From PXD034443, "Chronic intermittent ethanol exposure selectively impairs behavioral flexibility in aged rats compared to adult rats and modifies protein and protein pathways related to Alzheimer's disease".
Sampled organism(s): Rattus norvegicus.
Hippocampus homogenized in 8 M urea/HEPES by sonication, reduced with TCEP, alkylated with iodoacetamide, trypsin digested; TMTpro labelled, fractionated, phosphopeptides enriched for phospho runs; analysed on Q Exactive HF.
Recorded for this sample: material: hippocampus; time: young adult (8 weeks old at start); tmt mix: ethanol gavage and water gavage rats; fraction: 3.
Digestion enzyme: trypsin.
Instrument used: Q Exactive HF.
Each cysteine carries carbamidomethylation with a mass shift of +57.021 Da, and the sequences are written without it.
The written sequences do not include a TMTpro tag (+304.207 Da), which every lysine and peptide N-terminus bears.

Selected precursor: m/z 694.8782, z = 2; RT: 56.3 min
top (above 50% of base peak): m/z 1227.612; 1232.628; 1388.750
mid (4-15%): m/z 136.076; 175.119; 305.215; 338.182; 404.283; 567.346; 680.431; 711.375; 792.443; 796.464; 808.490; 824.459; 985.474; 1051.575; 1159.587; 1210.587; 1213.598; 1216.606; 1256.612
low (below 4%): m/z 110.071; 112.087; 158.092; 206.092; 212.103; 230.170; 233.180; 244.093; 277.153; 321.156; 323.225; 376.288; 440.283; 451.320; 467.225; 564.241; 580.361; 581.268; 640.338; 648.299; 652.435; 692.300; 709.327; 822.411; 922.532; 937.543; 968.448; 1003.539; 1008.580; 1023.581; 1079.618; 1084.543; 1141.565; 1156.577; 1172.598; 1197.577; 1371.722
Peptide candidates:
1. VYLQNEYR | very strong, 99%
Error: -0.1 ppm | Intensity explained: 37% | Backbone bonds with an ion: 7 of 7 | Source protein: Leucine-rich PPR motif-containing protein, mitochondrial (Lrpprc, Q5SGE0) | Position in protein: 170-177
Ions assigned: imm(R-NH3) (112.087), imm(Y) (136.076), y1-NH3+ (158.092), y1+ (175.119), intact tag (305.215), y2-NH3+ (321.156), y2+ (338.182), a1+ (376.288), b1+ (404.283), y3+ (467.225), y4-NH3+ (564.241), b2+ (567.346), y4+ (581.268), a3+ (652.435), b3+ (680.431), y5-NH3+ (692.300), y5+ (709.327), b4+ (808.490), y6+ (822.411), b5+ (922.532), y7-NH3+ (968.448), y7+ (985.474), a6+ (1023.581), b6+ (1051.575), prec+ (1388.750)